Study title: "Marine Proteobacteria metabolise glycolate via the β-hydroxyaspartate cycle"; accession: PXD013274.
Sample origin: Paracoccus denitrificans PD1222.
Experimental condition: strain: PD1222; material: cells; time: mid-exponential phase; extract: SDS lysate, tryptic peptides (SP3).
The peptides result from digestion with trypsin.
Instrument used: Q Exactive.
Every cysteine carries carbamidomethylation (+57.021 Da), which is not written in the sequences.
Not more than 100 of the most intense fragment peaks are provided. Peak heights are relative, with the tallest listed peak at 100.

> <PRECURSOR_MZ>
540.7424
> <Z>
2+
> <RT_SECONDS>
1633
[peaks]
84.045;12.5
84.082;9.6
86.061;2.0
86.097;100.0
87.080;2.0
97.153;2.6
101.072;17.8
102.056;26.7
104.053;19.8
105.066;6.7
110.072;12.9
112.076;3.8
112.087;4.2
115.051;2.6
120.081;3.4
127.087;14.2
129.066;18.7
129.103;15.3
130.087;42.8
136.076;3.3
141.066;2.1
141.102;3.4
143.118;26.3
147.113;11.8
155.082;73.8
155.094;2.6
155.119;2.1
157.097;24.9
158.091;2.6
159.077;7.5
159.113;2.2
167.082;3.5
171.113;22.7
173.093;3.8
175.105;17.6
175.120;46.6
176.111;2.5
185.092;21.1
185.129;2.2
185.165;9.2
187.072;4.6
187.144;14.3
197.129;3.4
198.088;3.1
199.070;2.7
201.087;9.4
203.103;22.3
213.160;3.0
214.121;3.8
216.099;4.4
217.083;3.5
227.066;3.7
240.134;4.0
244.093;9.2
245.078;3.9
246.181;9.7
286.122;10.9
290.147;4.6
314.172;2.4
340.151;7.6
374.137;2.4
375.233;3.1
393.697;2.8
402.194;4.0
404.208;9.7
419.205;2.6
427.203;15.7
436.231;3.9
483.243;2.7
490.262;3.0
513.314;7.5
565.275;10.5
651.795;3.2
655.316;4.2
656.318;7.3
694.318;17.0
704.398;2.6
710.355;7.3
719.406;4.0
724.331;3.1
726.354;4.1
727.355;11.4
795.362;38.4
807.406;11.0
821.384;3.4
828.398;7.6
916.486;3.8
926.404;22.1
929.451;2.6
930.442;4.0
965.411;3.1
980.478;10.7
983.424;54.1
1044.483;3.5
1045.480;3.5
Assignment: PGMTEENFR
Estimated confidence: near certain
Modified residues: none; Molecular formula: C45H69N13O16S; Monoisotopic mass: 1079.4706 Da; Explained intensity: 35%; Cleavages seen: 7 of 8; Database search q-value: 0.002; Source protein: Dephospho-CoA kinase (coaE, A1B5V4); Organism: Paracoccus denitrificans; Precursor neutral mass: 1079.470 Da
Peak identities:
* 175.12 = y1
* 436.23 = y3
* 565.28 = y4
* 694.32 = y5
* 795.36 = y6
* 926.40 = y7
* 983.42 = y8
* 155.08 = b2
* 286.12 = b3
* 158.09 = y1-NH3
* 419.21 = y3-NH3
* 965.41 = y8-H2O
* 127.09 = a2
* 84.05 = immonium E-H2O
* 102.06 = immonium E
* 104.05 = immonium M
* 112.09 = immonium R-NH3
* 120.08 = immonium F